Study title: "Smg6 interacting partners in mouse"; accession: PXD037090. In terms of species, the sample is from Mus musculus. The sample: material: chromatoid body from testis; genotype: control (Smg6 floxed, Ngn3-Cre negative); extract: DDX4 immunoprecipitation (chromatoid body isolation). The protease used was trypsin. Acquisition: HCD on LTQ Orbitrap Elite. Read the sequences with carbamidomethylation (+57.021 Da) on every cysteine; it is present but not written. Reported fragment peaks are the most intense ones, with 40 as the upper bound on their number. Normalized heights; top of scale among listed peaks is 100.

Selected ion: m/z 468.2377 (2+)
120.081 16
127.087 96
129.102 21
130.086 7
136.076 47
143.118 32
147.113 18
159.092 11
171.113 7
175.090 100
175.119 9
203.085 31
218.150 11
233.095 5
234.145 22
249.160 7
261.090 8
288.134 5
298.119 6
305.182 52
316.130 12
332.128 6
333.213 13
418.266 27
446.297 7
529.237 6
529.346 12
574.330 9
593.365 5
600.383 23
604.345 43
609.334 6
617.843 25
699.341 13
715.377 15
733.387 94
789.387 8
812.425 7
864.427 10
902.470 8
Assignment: AMEWISAK (prob. 99%)
Modified residues: none | Formula: C42H66N10O12S | Theoretical neutral mass: 934.4582 Da | Bond coverage: 7 of 7 | Protein: ATP-dependent 6-phosphofructokinase, platelet type (Pfkp, Q9WUA3) | Protein positions: 692-699 | Protein's organism: Mus musculus | Order not shown by the fragments: none
Explained peaks: 129.102 y1-H2O | 130.086 y1-NH3 | 147.113 y1 | 159.092 W immonium | 175.090 a2 | 203.085 b2 | 218.150 y2 | 233.095 ME-CO internal | 261.090 ME internal | 288.134 EW-CO internal | 298.119 EW-H2O internal | 305.182 y3 | 316.130 EW internal | 332.128 b3 | 418.266 y4 | 604.345 y5 | 715.377 y6-H2O | 733.387 y6 | 864.427 y7